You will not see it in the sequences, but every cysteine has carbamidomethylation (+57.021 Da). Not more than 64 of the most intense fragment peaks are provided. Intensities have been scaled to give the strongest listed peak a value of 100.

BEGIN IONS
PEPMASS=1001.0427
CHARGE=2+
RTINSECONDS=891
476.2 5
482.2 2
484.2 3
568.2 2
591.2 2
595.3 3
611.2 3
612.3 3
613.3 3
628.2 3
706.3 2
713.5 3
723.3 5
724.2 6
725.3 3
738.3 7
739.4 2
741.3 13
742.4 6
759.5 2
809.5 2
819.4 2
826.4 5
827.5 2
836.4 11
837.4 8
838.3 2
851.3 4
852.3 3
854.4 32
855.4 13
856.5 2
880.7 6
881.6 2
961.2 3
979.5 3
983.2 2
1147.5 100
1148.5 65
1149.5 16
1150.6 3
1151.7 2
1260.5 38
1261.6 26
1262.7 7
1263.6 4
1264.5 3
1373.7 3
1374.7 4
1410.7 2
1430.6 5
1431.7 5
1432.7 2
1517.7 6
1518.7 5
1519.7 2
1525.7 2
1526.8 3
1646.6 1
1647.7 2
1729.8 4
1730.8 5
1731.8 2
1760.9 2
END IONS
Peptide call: LQLESGILPAQIFDGFPR (confidence 0.99)
Elemental formula: C93H145N23O26
Precursor mass error: -1.1 ppm
Share of listed intensity explained: 83%
Bond coverage: 11 of 17
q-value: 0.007
Source protein: Uncharacterized protein, isoform D (Dmel\CG31974, M9PDQ9)
Location: 101-118
Organism: Drosophila melanogaster
Residues the ladder does not order: L1-E4, P9-A10, G15-F16, P17-R18
Peak identities: 476.2 is y4; 484.2 is b4; 591.2 is y5; 611.2 is b6-NH3; 628.2 is b6; 713.5 is a7; 723.3 is b7-H2O; 724.2 is b7-NH3; 725.3 is b7-NH3 isotope; 738.3 is y6; 739.4 is y6 isotope; 741.3 is b7; 742.4 is b7 isotope; 826.4 is a8; 836.4 is b8-H2O; 851.3 is y7; 852.3 is y7 isotope; 854.4 is b8; 855.4 is b8 isotope; 979.5 is y8; 1147.5 is y10; 1148.5 is y10 isotope; 1150.6 is b11; 1151.7 is b11 isotope; 1260.5 is y11; 1261.6 is y11 isotope; 1263.6 is b12; 1264.5 is b12 isotope; 1373.7 is y12; 1410.7 is b13; 1430.6 is y13; 1431.7 is y13 isotope; 1517.7 is y14; 1518.7 is y14 isotope; 1525.7 is b14; 1526.8 is b14 isotope; 1729.8 is b16; 1730.8 is b16 isotope

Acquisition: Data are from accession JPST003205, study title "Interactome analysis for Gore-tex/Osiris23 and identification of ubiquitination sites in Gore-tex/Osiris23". Source organism: Drosophila melanogaster. Sample conditions: strain: Schneider 2 (S2) cells; material: cultured cells; medium: Sf-900II serum-free medium. Digestion protease: trypsin. The fragment scans are low resolution (about ±0.5 m/z).